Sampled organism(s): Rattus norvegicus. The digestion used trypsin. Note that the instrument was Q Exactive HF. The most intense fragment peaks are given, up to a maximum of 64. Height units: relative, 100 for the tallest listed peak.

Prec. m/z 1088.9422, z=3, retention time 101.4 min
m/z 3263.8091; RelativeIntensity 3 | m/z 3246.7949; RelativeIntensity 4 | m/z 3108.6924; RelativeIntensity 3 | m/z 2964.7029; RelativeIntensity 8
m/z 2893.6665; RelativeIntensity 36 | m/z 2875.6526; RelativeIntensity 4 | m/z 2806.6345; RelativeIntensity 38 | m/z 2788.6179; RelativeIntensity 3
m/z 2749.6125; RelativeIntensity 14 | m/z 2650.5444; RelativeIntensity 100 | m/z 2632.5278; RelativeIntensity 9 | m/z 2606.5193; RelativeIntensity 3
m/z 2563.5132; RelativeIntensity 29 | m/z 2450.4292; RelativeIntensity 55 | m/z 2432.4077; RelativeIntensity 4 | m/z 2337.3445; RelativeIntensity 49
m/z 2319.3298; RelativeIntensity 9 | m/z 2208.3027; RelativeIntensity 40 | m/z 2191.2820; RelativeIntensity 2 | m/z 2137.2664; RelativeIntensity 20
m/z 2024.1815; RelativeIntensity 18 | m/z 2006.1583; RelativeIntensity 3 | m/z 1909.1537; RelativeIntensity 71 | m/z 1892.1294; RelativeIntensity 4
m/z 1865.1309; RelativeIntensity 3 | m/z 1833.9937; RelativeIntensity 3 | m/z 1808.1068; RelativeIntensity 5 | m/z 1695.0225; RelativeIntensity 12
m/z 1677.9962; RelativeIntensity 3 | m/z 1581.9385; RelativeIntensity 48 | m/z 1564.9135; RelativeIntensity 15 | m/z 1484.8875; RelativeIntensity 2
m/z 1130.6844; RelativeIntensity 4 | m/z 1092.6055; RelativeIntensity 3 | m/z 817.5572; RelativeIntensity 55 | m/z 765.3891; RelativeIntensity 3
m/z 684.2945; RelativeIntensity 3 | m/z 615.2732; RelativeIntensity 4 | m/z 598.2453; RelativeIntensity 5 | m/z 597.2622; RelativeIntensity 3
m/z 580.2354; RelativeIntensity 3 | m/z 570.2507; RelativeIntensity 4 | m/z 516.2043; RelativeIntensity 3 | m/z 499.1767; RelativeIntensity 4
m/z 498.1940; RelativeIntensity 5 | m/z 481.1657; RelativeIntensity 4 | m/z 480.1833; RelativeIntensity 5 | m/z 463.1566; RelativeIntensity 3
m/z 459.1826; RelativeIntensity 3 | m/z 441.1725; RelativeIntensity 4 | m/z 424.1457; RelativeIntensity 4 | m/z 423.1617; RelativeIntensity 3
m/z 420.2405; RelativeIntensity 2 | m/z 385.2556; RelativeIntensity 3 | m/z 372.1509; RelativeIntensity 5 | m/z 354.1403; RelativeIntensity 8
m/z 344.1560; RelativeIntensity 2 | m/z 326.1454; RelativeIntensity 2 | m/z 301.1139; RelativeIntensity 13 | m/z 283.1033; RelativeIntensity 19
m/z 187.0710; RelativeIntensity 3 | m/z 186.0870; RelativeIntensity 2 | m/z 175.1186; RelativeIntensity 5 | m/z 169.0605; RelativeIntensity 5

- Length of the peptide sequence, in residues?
  It has 28 residues.

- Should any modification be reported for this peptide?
  Yes, this peptide has a TMTpro tag on K25.

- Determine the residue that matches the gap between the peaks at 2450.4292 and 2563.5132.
  It works out to 113.0840, which fits leucine or isoleucine (L/I) (residue mass 113.0841).

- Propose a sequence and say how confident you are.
  EGNASGVSLLEALDTILPPTRPTDK(tmtpro)PLR
Estimated probability: 99%
Other contenders: -

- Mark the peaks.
  2650.54 [y21] | 1909.15 [y14] | 2450.43 [y19] | 817.56 [y4] | 2337.34 [y18] | 1581.94 [y11] | 2208.30 [y17] | 2806.63 [y23] | 2893.67 [y24] | 2563.51 [y20] | 2137.27 [y16] | 283.10 [b3-18] | 2024.18 [y15] | 1564.91 [y11-17] | 2749.61 [y22] | 301.11 [b3] | 1695.02 [y12] | 2632.53 [y21-18] | 2319.33 [y18-18] | 354.14 [b4-18] | 2964.70 [y25] | 175.12 [y1] | 1808.11 [y13] | 372.15 [b4] | 169.06 [b2-18] | 598.25 [b7-17] | 498.19 [b6-18] | 441.17 [b5-18] | 2875.65 [y24-18] | 2432.41 [y19-18] | 1892.13 [y14-17] | 615.27 [b7] | 1130.68 [y7] | 499.18 [b6-17] | 597.26 [b7-18] | 385.26 [y3] | 2788.62 [y23-18] | 2006.16 [y15-18] | 516.20 [b6] | 684.29 [b8-18] | 1678.00 [y12-17] | 459.18 [b5] | 187.07 [b2] | 2191.28 [y17-17] | 1484.89 [y10] | 344.16 [a4] | 186.09 [int(NA)]

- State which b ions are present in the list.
  b2, b3, b4, b5, b6 and b7.

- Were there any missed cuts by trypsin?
  No.

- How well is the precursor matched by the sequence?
  By calculation the m/z is 1088.9423, which means an error of -0.1 ppm.

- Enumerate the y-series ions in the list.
  y1, y3, y4, y7, y10, y11, y12, y13, y14, y15, y16, y17, y18, y19, y20, y21, y22, y23, y24 and y25.